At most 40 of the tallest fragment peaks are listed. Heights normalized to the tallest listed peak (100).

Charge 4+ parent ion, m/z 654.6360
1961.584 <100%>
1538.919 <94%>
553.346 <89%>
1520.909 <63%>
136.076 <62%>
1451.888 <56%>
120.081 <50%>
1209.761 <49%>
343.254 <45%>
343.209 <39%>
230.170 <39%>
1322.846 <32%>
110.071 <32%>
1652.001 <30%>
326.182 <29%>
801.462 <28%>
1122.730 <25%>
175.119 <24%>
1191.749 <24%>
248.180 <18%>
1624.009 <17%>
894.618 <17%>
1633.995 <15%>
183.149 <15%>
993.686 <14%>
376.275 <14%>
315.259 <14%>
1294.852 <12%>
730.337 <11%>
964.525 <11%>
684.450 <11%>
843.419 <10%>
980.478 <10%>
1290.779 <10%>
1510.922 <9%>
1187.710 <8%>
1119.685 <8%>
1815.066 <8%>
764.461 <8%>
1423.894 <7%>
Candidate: (tmt)-LPPK(tmt)VESLESLYFTPIPAR (almost certain)
Elemental formula: C118[13C]8H201N25[15N]2O32
Theoretical neutral mass: 2614.5140 Da
Precursor mass error: +0.3 ppm
Intensity explained: 78%
Backbone bonds with an ion: 13 of 18
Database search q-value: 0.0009
From protein: Nuclear mitotic apparatus protein 1 (NUMA1, Q14980)
Observed mass: 2614.515 Da
Peak identities: 175.12 y1 | 343.21 y3 | 553.35 y5 | 801.46 y7 | 964.53 y8 | 343.25 b1 | 894.62 b4 | 993.69 b5 | 1122.73 b6 | 1209.76 b7 | 1322.85 b8 | 1451.89 b9 | 1538.92 b10 | 1652.00 b11 | 1815.07 b12 | 326.18 y3-NH3 | 1191.75 b7-H2O | 1520.91 b10-H2O | 1634.00 b11-H2O | 315.26 a1 | 1294.85 a8 | 1423.89 a9 | 1510.92 a10 | 1624.01 a11 | 120.08 immonium F | 136.08 immonium Y | 230.17 whole tag

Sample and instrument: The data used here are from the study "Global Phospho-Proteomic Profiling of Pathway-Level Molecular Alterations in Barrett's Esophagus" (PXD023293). Sample from Homo sapiens. The proteins had been digested by trypsin. Which instrument? Q Exactive HF-X. Fragments with a clear isotope pattern were recalculated as singly charged ions.